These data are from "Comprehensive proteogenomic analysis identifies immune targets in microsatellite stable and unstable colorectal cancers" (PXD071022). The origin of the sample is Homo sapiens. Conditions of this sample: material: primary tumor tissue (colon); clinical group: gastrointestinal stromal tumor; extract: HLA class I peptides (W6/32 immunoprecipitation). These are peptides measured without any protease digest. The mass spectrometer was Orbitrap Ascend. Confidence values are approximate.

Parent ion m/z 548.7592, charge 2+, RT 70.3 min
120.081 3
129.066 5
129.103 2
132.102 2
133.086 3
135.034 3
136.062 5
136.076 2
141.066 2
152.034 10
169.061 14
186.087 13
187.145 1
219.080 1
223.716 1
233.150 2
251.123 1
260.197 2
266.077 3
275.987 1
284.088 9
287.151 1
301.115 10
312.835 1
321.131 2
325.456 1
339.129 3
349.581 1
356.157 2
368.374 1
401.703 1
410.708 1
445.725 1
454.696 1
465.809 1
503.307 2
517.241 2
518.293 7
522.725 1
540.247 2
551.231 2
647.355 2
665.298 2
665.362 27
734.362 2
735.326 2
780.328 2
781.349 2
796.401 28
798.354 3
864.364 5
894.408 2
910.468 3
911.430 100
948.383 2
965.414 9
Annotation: 132.102 y1 | 233.150 y2 | 518.293 y4 | 665.362 y5 | 796.401 y6 | 911.430 y7 | 186.087 b2 | 301.115 b3 | 735.326 b6 | 864.364 b7 | 965.414 b8 | 647.355 y5-H2O | 894.408 y7-NH3 | 169.061 b2-NH3 | 284.088 b3-NH3 | 948.383 b8-NH3 | 540.247 precursor-NH3++ | 120.081 imm. F
Peptide: GQDMFRETI [99%]
Mods: none | Elemental formula: C46H73N13O16S | Theoretical neutral mass: 1095.5019 Da | Precursor error: +1.8 ppm | Matched intensity: 75% | Bond coverage: 7 of 8 | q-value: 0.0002 | Protein: Thyroid receptor-interacting protein 11 (TRIP11, Q15643) | Species: Homo sapiens